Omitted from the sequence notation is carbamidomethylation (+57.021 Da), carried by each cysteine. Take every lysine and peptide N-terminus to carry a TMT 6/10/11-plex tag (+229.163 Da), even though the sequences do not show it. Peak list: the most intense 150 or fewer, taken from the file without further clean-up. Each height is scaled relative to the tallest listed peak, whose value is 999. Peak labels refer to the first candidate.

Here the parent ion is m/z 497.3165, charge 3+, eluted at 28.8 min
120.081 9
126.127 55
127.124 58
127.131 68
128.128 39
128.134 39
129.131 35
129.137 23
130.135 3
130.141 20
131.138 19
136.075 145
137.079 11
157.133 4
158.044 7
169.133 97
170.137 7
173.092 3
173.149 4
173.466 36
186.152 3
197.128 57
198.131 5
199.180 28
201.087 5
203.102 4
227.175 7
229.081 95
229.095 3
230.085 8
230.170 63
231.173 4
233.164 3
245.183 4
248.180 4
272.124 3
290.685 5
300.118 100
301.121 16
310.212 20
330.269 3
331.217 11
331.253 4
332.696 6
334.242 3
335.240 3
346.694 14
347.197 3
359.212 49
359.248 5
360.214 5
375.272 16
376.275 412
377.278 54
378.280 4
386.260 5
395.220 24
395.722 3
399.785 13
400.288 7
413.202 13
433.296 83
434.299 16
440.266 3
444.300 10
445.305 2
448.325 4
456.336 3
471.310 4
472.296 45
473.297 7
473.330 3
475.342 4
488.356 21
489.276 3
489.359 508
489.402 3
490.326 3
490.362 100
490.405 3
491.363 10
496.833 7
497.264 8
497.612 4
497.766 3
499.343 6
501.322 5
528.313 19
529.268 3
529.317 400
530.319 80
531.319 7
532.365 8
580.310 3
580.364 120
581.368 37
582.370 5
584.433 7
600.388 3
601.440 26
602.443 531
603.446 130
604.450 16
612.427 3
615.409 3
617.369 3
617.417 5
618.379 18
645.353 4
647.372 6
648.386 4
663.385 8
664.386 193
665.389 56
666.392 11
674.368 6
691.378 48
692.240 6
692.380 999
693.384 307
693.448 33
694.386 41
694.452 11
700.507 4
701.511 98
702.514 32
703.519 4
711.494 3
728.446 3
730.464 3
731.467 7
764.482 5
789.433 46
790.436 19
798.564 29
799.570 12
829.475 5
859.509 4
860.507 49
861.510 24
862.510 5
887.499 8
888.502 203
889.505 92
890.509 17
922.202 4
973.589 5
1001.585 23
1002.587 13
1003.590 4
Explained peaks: 126.127 = reporter, 127.124 = reporter, 127.131 = reporter, 128.128 = reporter, 128.134 = reporter, 129.131 = reporter, 129.137 = reporter, 130.135 = reporter, 130.141 = reporter, 131.138 = reporter, 136.075 = immonium Y, 137.079 = immonium Y 13C, 169.133 = internal-PV-CO, 170.137 = internal-PV-CO 13C, 197.128 = internal-PV, 198.131 = internal-PV 13C, 199.180 = internal-LL-CO, 227.175 = internal-LL, 230.170 = intact tag, 231.173 = intact tag 13C, 245.183 = y2++, 310.212 = internal-PVL, 331.217 = a1, 359.212 = b1, 359.248 = y1-NH3, 360.214 = b1 13C, 376.275 = y1, 377.278 = y1 13C, 378.280 = y1 13C2, 399.785 = y5++, 400.288 = y5++ 13C, 444.300 = a2, 445.305 = a2 13C, 472.296 = b2, 473.297 = b2 13C, 489.359 = y2, 490.362 = y2 13C, 491.363 = y2 13C2, 501.322 = a3, 529.317 = b3, 530.319 = b3 13C, 531.319 = b3 13C2, 584.433 = y3-H2O, 602.443 = y3, 603.446 = y3 13C, 604.450 = y3 13C2, 664.386 = a4, 665.389 = a4 13C, 666.392 = a4 13C2, 674.368 = b4-H2O, 692.380 = b4, 693.384 = b4 13C, 694.386 = b4 13C2, 701.511 = y4, 702.514 = y4 13C, 703.519 = y4 13C2, 789.433 = b5, 790.436 = b5 13C, 798.564 = y5, 799.570 = y5 13C, 860.507 = a6, 861.510 = a6 13C, 862.510 = a6 13C2, 888.502 = b6, 889.505 = b6 13C, 890.509 = b6 13C2, 973.589 = a7, 1001.585 = b7, 1002.587 = b7 13C, 1003.590 = b7 13C2
Top hit: EIGYPVLLK
Estimated confidence: secure, 99%
Mods: only the fixed ones
Chemical formula: C66[13C]8H122N12[15N]2O17
Precursor error: -3.0 ppm
Share of listed intensity explained: 85%
Cleavages seen: 8 of 8
Protein: Acetyl-CoA hydrolase (CTHT_0015140, G0S1X1)
Protein positions: 840-848
Organism: Chaetomium thermophilum
Neutral mass: 1488.928 Da
Order not fixed by the main ion series: none

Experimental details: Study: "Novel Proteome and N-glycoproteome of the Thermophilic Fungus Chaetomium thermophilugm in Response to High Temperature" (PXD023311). The sample was obtained from Thermochaetoides thermophila. The digest was prepared with trypsin. For these measurements the instrument was Q Exactive Plus and fragmentation was done by HCD.